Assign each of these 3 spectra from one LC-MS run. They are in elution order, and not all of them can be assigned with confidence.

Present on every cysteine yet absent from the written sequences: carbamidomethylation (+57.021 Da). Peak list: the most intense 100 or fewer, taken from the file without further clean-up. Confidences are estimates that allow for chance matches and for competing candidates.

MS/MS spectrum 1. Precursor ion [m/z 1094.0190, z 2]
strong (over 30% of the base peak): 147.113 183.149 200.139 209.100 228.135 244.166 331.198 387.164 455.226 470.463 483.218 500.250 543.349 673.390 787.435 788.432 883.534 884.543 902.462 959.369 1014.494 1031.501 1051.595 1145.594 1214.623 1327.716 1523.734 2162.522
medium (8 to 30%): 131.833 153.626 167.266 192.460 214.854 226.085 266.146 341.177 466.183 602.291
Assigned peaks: {"331.198": "y3", "500.250": "b5", "787.435": "y7", "902.462": "y8", "1031.501": "y9", "1523.734": "y13", "483.218": "b5-NH3", "387.164": "b4", "788.432": "y7 M+1", "200.139": "internal-NL-CO", "673.390": "y6", "244.166": "y2", "147.113": "y1", "1014.494": "y9-NH3", "228.135": "internal-NL"}
Top candidate: SGQNLYSYEIEN(+0.98)NTQISPK isolated at M+1 - fair / SGQNLYSYEIENN(+0.98)TQISPK isolated at M+1 - speculative

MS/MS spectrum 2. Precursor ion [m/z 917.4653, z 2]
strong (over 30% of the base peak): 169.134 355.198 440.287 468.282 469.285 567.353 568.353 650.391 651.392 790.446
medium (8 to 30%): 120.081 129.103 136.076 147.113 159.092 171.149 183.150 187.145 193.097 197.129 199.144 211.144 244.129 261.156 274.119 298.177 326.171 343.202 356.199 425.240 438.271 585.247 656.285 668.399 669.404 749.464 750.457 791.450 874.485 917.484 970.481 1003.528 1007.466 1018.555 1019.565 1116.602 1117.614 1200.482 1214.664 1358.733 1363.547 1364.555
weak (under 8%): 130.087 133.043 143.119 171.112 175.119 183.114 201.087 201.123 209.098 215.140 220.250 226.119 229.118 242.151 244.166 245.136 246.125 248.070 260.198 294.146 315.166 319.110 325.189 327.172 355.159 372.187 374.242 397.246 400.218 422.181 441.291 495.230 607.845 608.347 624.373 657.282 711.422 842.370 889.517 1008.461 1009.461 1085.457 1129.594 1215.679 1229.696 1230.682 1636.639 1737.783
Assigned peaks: {"147.113": "y1", "129.103": "a2", "136.076": "imm. Y", "1003.528": "y8", "1116.602": "y9", "244.129": "b3", "1117.614": "y9 M+1", "874.485": "y7", "1358.733": "y11", "711.422": "y6", "1229.696": "y10", "226.119": "b3-H2O", "133.043": "imm. C(cam)", "130.087": "y1-NH3", "260.198": "y2"}
Top candidate: GVSCAEIIEYTHNVLK isolated at M+1 - good
Intensity explained: 13%
Bonds covered: 9 of 15
Residues whose order the peaks leave open: G1-S3, C4-A5, T11-V14

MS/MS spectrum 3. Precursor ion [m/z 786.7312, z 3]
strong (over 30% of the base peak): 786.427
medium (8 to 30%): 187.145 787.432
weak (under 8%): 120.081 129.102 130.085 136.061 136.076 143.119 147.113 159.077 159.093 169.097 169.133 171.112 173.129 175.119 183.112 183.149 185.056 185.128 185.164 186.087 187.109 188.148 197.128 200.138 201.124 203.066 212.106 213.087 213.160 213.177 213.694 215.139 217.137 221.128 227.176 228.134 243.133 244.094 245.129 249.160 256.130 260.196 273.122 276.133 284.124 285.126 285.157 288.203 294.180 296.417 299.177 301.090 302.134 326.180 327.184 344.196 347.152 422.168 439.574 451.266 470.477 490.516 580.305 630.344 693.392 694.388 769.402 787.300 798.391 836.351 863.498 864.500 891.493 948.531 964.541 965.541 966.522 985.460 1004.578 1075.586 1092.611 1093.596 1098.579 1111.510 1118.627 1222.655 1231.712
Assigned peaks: {"284.124": "b3-H2O", "863.498": "y7", "175.119": "y1", "302.134": "b3", "693.392": "y5", "580.305": "y4", "136.076": "imm. Y", "965.541": "y8 M+1", "964.541": "y8", "864.500": "y7 M+1", "1092.611": "y9", "203.066": "b2", "288.203": "y2", "285.126": "b3-H2O M+1", "1075.586": "y9-NH3", "451.266": "y3", "185.056": "b2-H2O"}
Top candidate: DSVVSCGGSATLEQTGILEYLR isolated at M+3 - good
Intensity explained: 15%
Bonds covered: 10 of 21
Residues whose order the peaks leave open: D1-S2, V4-E13, G16-I17

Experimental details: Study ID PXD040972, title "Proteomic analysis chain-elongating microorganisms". The sample: organism: Clostridium kluyveri-dominated enrichment culture; material: cell pellet; medium: mineral medium. Cleavage enzyme: trypsin. Instrument and fragmentation method: Q Exactive, HCD.